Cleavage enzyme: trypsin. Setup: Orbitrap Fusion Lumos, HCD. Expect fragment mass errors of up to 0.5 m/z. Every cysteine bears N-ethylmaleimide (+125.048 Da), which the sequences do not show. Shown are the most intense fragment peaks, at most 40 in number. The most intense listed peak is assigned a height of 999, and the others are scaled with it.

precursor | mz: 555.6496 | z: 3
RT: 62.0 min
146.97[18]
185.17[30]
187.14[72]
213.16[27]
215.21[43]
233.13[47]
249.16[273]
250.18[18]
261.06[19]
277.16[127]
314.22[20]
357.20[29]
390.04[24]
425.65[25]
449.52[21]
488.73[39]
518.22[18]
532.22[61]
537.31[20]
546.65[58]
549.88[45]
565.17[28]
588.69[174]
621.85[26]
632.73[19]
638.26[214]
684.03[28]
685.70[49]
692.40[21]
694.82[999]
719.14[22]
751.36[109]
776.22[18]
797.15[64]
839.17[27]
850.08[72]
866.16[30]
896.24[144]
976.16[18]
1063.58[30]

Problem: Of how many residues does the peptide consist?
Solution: A total of 14 residues.

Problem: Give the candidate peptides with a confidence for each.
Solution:
#1 YILVLSHDEVVHLK, probability 0.99

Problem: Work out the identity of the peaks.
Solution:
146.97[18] unknown
185.17[30] unknown
187.14[72] unknown
213.16[27] unknown
215.21[43] unknown
233.13[47] unknown
249.16[273] a2
250.18[18] unknown
261.06[19] unknown
277.16[127] b2
314.22[20] unknown
357.20[29] unknown
390.04[24] b3
425.65[25] unknown
449.52[21] unknown
488.73[39] y8^2
518.22[18] unknown
532.22[61] y9^2
537.31[20] unknown
546.65[58] unknown
549.88[45] prec-H2O^3
565.17[28] unknown
588.69[174] y10^2
621.85[26] unknown
632.73[19] unknown
638.26[214] y11^2
684.03[28] unknown
685.70[49] unknown
692.40[21] unknown
694.82[999] y12^2
719.14[22] unknown
751.36[109] y13^2 or b13-H2O^2
776.22[18] unknown
797.15[64] unknown
839.17[27] unknown
850.08[72] unknown
866.16[30] unknown
896.24[144] unknown
976.16[18] unknown
1063.58[30] y9

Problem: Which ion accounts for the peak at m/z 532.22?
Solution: Ion: y9^2. m/z: 532.22. Corresponds to the last 9 residues (SHDEVVHLK), charge 2+.